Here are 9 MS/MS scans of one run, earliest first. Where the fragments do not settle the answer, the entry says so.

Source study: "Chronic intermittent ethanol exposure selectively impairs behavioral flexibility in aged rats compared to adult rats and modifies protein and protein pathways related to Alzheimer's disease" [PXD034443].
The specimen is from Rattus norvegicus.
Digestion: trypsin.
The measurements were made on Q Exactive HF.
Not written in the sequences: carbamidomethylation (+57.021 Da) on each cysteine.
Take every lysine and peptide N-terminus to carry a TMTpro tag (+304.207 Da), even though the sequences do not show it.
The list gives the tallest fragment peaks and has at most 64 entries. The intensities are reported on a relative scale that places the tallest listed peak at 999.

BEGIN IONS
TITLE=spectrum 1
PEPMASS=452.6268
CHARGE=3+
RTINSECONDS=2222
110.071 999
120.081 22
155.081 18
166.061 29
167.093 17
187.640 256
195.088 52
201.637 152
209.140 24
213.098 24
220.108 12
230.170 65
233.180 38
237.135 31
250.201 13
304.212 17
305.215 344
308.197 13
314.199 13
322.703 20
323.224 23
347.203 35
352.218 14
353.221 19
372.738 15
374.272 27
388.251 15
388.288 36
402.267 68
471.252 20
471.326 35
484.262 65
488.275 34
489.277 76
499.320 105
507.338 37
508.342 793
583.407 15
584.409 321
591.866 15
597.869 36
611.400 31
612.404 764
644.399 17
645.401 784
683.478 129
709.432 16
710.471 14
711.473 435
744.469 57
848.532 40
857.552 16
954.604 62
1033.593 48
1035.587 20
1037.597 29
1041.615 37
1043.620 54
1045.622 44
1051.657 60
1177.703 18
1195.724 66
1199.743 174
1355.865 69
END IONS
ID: PPLVHGK
Estimated confidence: secure, 98%
Not ruled out: none close
Peak assignments: 110.071 immonium H | 167.093 internal HG-CO | 195.088 internal HG | 209.140 internal VH-CO | 237.135 internal VH | 305.215 intact tag | 372.738 y(4)++ | 374.272 a(1) | 402.267 b(1) | 471.326 a(2) | 499.320 b(2) | 508.342 y(2) | 584.409 a(3) | 612.404 b(3) | 645.401 y(3) | 683.478 a(4) | 711.473 b(4) | 744.469 y(4) | 848.532 b(5) | 857.552 y(5) | 954.604 y(6) | 1355.865 p

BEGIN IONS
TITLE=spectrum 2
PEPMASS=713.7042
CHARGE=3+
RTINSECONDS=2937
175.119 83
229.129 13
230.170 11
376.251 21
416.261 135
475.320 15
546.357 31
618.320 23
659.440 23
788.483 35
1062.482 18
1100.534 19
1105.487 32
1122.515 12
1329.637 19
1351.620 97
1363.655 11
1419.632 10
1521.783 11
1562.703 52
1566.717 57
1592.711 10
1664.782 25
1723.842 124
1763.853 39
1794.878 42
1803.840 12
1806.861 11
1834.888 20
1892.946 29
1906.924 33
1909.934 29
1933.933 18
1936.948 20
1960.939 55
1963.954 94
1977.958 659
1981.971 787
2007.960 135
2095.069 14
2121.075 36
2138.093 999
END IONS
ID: AVAIETQPAQGESDAVAR, carrying a sodium ion in place of a proton (+21.982 Da) at an undetermined site
Estimated confidence: probable, 90%
Not ruled out: none close
Peak assignments: 175.119 y(1) | 229.129 y(2)-NH3 | 376.251 b(1) | 416.261 y(4) | 475.320 b(2) | 546.357 b(3) | 618.320 y(6) | 659.440 b(4) | 1100.534 y(11) | 1329.637 y(13) | 1521.783 b(12) | 1664.782 y(16) | 1723.842 b(14) | 1763.853 y(17) | 1794.878 b(15)

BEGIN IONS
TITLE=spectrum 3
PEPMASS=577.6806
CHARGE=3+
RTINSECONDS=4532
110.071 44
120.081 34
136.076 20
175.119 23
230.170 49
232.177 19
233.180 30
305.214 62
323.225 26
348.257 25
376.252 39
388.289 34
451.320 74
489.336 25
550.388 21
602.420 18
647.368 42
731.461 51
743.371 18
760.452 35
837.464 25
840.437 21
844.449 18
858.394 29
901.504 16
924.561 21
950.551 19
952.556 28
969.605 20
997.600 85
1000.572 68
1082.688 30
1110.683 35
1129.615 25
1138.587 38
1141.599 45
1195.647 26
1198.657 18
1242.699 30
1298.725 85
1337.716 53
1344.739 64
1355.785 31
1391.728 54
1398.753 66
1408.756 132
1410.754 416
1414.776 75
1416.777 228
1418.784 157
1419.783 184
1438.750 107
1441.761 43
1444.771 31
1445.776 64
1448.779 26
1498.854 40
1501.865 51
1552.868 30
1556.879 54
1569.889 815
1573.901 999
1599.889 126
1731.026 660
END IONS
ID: not identified

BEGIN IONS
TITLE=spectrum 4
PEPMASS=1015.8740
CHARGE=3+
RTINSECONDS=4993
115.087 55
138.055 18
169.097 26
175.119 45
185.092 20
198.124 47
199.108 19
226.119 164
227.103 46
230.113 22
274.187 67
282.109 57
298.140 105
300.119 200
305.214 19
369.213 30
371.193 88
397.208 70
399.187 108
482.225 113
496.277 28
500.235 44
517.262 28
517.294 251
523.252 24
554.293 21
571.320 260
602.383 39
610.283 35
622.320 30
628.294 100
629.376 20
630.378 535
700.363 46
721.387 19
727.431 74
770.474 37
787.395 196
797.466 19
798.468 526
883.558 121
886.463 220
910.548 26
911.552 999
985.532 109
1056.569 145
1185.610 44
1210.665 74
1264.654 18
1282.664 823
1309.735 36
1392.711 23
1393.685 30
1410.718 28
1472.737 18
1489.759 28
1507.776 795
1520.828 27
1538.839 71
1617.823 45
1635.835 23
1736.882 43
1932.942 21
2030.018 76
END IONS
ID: PDIPAIPSDVTQPQPEAVVSEPAEVR
Estimated confidence: secure, 99%
Not ruled out: none close
Peak assignments: 169.097 internal PA | 175.119 y(1) | 185.092 internal PS | 198.124 internal QP-CO | 199.108 internal PE-CO | 226.119 internal QP | 227.103 internal PE | 230.113 internal TQ | 274.187 y(2) | 282.109 internal PSD-H2O | 298.140 internal PEA | 300.119 internal PSD | 305.214 intact tag | 369.213 internal AIPS | 397.208 internal DIPA | 399.187 internal PSDV | 496.277 internal PEAVV | 500.235 internal PSDVT | 517.294 b(2) | 523.252 internal PQPEA | 554.293 y(5)-NH3 | 571.320 y(5) | 602.383 a(3) | 622.320 internal PQPEAV | 628.294 internal PSDVTQ | 630.378 b(3) | 700.363 y(6) | 727.431 b(4) | 770.474 a(5) | 787.395 y(7) | 798.468 b(5) | 883.558 a(6) | 886.463 y(8) | 911.552 b(6) | 985.532 y(9) | 1056.569 y(10) | 1185.610 y(11) | 1210.665 b(9) | 1264.654 y(12)-H2O | 1282.664 y(12) | 1309.735 b(10) | 1392.711 y(13)-H2O | 1393.685 y(13)-NH3 | 1410.718 y(13) | 1489.759 y(14)-H2O | 1507.776 y(14) | 1520.828 b(12)-H2O | 1538.839 b(12) | 1617.823 y(15)-H2O | 1635.835 y(15) | 1736.882 y(16)

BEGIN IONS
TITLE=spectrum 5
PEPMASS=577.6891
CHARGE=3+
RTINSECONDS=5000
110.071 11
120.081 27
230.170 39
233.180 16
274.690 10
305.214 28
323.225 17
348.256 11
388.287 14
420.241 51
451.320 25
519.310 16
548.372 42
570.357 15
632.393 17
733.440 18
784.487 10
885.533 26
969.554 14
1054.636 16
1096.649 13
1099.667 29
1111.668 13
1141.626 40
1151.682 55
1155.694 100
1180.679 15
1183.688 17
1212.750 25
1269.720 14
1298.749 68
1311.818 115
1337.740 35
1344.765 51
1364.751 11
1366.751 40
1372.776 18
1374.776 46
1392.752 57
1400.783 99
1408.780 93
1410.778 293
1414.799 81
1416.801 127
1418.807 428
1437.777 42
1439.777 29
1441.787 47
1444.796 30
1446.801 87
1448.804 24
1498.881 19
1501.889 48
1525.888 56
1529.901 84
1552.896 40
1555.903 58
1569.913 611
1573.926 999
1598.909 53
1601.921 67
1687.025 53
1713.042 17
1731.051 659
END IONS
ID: not identified

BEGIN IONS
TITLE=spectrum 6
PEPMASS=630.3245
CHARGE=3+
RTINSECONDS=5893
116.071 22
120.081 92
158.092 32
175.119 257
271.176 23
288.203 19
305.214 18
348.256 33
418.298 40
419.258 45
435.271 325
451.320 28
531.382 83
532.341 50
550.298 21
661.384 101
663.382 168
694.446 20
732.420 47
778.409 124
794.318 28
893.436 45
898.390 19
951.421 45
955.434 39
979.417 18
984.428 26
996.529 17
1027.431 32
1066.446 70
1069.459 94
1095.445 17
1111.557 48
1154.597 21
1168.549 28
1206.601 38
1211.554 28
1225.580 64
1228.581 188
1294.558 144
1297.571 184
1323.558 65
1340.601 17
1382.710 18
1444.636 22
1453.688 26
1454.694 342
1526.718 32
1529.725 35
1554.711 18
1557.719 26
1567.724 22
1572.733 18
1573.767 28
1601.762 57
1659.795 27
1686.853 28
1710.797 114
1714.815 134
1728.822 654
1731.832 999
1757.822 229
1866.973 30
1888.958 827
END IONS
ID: NLEALEDDLDFLR and a sodium ion in place of a proton (+21.982 Da), position not fixed by the fragments
Estimated confidence: probable, 90%
Not ruled out: none close
Peak assignments: 120.081 immonium F | 158.092 y(1)-NH3 | 175.119 y(1) | 271.176 y(2)-NH3 | 288.203 y(2) | 305.214 intact tag | 419.258 b(1) | 435.271 y(3) | 532.341 b(2) | 550.298 y(4) | 661.384 b(3) | 663.382 y(5) | 732.420 b(4) | 778.409 y(6) | 893.436 y(7) | 996.529 b(6) | 1027.431 y(8)-NH3 | 1111.557 b(7) | 1211.554 y(10)-NH3 | 1228.581 y(10) | 1340.601 y(11)-NH3 | 1453.688 y(12)-NH3 | 1454.694 b(10) | 1573.767 a(11) | 1601.762 b(11) | 1888.958 p

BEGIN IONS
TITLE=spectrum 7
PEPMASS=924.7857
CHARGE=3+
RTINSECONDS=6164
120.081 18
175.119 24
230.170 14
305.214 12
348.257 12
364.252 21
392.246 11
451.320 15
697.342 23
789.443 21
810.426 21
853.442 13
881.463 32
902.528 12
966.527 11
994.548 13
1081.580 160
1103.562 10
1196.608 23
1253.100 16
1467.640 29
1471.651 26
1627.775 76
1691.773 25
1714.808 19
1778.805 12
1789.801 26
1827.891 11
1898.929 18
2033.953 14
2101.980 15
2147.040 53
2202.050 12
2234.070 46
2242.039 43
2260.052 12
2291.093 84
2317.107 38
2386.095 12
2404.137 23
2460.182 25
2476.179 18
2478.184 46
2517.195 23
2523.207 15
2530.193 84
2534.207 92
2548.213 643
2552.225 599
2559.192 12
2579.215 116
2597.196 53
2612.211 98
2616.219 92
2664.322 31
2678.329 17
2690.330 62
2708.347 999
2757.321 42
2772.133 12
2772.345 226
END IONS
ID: SM[+15.9949]SINLPMSCLDSIALGFNFGR + a sodium ion in place of a proton (+21.982 Da) (site open)
Estimated confidence: uncertain, 40%
Not ruled out: none of these - uncertain, 60%
Peak assignments: 120.081 immonium F | 175.119 y(1) | 305.214 intact tag | 364.252 a(1) | 392.246 b(1) | 697.342 y(6) | 789.443 b(5)-CH4SO | 810.426 y(7) | 853.442 b(5) | 881.463 y(8) | 902.528 b(6)-CH4SO | 966.527 b(6) | 994.548 y(9) | 1081.580 y(10) | 1627.775 b(12)-CH4SO | 1691.773 b(12) | 1714.808 b(13)-CH4SO | 1778.805 b(13) | 1789.801 y(16)-NH3 | 1827.891 b(14)-CH4SO | 1898.929 b(15)-CH4SO | 2033.953 y(18) | 2147.040 y(19) | 2234.070 y(20) | 2317.107 y(21)-CH4SO | 2523.207 b(20)-H2O | 2772.345 p

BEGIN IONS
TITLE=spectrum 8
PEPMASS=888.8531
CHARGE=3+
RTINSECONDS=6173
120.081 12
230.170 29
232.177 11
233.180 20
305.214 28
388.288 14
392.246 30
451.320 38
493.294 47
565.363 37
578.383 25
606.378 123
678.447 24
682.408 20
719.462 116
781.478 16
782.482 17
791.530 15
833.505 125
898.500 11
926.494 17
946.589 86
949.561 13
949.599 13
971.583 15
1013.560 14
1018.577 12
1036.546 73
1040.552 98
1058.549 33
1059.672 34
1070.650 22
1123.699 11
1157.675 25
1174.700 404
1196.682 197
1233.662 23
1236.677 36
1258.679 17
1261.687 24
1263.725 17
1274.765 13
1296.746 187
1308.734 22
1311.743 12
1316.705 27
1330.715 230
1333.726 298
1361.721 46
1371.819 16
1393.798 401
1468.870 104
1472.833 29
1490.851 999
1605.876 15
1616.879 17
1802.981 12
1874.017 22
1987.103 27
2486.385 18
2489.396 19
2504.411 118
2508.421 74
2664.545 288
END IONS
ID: STIINLLDPPPEVSALINK, carrying a sodium ion in place of a proton (+21.982 Da) at an undetermined site
Estimated confidence: probable, 90%
Not ruled out: none close
Peak assignments: 305.214 intact tag | 392.246 b(1) | 451.320 y(1) | 493.294 b(2) | 565.363 y(2) | 578.383 a(3) | 606.378 b(3) | 678.447 y(3) | 719.462 b(4) | 791.530 y(4) | 833.505 b(5) | 946.589 b(6) | 949.599 y(6) | 1059.672 b(7) | 1157.675 b(8)-NH3 | 1174.700 b(8) | 1296.746 y(9) | 1393.798 y(10) | 1472.833 y(11)-H2O | 1490.851 y(11) | 1605.876 y(12) | 1616.879 b(12) | 1802.981 b(14) | 1874.017 b(15) | 1987.103 b(16) | 2664.545 p

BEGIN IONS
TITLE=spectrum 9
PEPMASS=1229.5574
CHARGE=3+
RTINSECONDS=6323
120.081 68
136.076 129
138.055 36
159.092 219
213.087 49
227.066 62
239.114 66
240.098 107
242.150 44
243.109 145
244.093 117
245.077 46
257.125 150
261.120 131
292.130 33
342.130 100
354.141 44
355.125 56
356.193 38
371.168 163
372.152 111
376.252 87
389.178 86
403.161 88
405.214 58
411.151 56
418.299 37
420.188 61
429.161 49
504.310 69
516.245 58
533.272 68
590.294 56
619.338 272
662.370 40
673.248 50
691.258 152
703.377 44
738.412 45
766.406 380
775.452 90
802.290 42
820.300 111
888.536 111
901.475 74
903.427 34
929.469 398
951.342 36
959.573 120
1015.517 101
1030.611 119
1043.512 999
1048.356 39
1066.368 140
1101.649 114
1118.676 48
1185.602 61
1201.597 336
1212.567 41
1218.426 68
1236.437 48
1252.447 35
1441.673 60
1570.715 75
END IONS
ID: AQDFYNWPDESFDEMDSTLAVQQYIQQN
Estimated confidence: probable, 90%
Not ruled out: none close
Peak assignments: 120.081 immonium F | 136.076 immonium Y | 159.092 immonium W | 213.087 internal PD | 227.066 internal DE-H2O | 242.150 internal IQ | 243.109 y(2)-H2O | 244.093 y(2)-NH3 | 245.077 internal DE | 257.125 internal QQ | 261.120 y(2) | 292.130 internal QY | 342.130 internal PDE | 356.193 internal VQQ | 371.168 y(3)-H2O | 372.152 y(3)-NH3 | 376.252 b(1) | 389.178 y(3) | 405.214 internal QYI | 420.188 internal QQY | 429.161 internal PDES | 504.310 b(2) | 533.272 internal QQYI | 619.338 b(3) | 691.258 internal PDESFD | 738.412 a(4) | 766.406 b(4) | 901.475 a(5) | 929.469 b(5) | 1015.517 a(6) | 1043.512 b(6) | 1212.567 b(7)-NH3 | 1441.673 b(9) | 1570.715 b(10)